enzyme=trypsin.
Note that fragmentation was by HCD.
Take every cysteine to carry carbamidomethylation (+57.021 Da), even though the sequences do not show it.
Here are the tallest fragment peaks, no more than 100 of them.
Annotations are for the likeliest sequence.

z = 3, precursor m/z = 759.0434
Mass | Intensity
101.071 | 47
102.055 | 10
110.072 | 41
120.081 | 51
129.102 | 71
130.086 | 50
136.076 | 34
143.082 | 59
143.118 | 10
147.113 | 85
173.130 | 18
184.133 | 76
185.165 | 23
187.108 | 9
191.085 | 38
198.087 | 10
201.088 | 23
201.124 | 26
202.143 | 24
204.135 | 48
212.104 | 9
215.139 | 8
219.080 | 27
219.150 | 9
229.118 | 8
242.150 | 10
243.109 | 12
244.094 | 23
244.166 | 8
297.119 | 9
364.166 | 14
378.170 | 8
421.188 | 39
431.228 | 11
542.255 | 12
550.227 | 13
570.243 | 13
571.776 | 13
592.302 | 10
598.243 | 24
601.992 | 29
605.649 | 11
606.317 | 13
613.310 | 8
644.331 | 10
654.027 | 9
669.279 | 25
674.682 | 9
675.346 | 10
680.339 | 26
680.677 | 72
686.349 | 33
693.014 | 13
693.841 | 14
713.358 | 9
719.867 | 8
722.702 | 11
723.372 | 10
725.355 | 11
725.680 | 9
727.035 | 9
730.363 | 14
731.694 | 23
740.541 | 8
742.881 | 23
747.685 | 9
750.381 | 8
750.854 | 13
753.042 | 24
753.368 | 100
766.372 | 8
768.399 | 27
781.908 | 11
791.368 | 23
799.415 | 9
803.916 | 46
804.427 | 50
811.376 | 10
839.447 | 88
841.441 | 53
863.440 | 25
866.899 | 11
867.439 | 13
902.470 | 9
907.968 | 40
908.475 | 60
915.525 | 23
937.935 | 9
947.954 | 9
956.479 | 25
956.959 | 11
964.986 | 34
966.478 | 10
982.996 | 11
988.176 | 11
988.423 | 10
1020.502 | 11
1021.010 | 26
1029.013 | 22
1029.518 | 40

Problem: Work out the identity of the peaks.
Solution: y1 +K 147.113; y2 +G 204.135; y3 +C 364.166; y4 +G 421.188; y5 +E 550.227; y7 +LQ 791.368; y14++ 768.399; y15++ +A 803.916; y16++ +A 839.447; y17++ +H 907.968; y18++ +N 964.986; y19++ +Q 1029.013; y19+++ 686.349; b2 +SM 219.080; b5 +QNH 598.243; b6 +A 669.279; b10++ 571.776; b14++ 742.881; b15++ +L 799.415; b16++ +Q 863.440; b18++ +EG 956.479; y1-H2O 129.102; y1-NH3 130.086; y2-NH3 187.108; y19-NH3++ 1020.502; b18-NH3++ 947.954; a2 191.085; a5 570.243; parent-H2O+++ 753.042; parent-NH3+++ 753.368; int(AA) 143.082; int(LQ) 242.150; int(QN) 243.109; imm Q 101.071; imm E 102.055; imm H 110.072; imm F 120.081; y17++ isotope 908.475; y19-NH3++ isotope 1021.010; y19++ isotope 1029.518

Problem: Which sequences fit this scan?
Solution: SMQNHAAVFRVGSVLQEGCGK - high, 99%